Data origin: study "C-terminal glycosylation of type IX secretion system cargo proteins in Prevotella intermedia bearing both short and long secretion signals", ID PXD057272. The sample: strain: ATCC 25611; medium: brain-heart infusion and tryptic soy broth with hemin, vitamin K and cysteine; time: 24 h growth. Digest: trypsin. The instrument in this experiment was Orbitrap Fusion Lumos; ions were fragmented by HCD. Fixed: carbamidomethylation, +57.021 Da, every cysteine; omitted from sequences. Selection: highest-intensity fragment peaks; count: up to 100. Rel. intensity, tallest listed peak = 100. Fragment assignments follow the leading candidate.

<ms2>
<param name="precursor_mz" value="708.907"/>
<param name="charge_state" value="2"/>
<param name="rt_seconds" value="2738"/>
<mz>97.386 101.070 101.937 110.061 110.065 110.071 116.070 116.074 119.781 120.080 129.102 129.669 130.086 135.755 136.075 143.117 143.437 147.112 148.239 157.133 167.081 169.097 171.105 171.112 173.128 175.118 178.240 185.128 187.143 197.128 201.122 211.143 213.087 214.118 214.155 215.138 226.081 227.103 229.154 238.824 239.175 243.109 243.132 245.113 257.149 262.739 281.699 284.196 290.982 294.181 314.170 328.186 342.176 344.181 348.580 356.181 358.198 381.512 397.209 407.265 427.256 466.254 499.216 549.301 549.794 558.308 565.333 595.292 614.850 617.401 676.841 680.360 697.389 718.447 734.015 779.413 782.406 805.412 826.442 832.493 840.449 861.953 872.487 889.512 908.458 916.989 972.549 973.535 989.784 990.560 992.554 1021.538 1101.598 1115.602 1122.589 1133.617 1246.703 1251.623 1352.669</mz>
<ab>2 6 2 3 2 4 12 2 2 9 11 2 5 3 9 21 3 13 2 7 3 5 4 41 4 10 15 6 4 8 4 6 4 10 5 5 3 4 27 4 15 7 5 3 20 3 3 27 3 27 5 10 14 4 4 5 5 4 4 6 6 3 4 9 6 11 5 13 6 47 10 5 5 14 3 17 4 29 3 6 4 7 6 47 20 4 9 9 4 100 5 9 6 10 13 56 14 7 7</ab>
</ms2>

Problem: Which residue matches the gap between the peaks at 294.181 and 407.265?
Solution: A gap of 113.084 fits leucine or isoleucine (L/I), residue mass 113.084.

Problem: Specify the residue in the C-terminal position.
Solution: The residue is lysine (K).

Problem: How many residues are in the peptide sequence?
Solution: Its length is 13 residues.

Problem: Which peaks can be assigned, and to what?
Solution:
| m/z | ion |
|---|---|
| 147.112 | y1 |
| 294.181 | y2 |
| 407.265 | y3 |
| 617.401 | y5 |
| 718.447 | y6 |
| 832.493 | y7 |
| 889.512 | y8 |
| 990.560 | y9 |
| 1133.617 | y10 |
| 1246.703 | y11 |
| 171.112 | b2 |
| 284.196 | b3 |
| 427.256 | b4 |
| 129.102 | y1-H2O |
| 130.086 | y1-NH3 |
| 872.487 | y8-NH3 |
| 972.549 | y9-H2O |
| 973.535 | y9-NH3 |
| 1115.602 | y10-H2O |
| 558.308 | y10-H2O^2 |
| 614.850 | y11-H2O^2 |
| 782.406 | b8-H2O |
| 143.117 | a2 |
| 157.133 | internal-AI-CO |
| 185.128 | internal-AI |
| 211.143 | internal-PL |
| 227.103 | internal-E(me)T-H2O |
| 229.154 | internal-IE(me)-CO |
| 245.113 | internal-E(me)T |
| 257.149 | internal-IE(me) |
| 328.186 | internal-AIE(me) |
| 358.198 | internal-IE(me)T |
| 120.080 | F immonium |

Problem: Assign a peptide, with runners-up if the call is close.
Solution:
1. VAIE(me)TGNTPLLFK	90%

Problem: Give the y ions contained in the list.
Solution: y1, y2, y3, y5, y6, y7, y8, y9, y10 and y11.

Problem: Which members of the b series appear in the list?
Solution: b2, b3 and b4.

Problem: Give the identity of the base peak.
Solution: m/z 990.560 is y9: the last 9 residues (TGNTPLLFK), charge 1+.

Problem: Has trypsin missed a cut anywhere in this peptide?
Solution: No.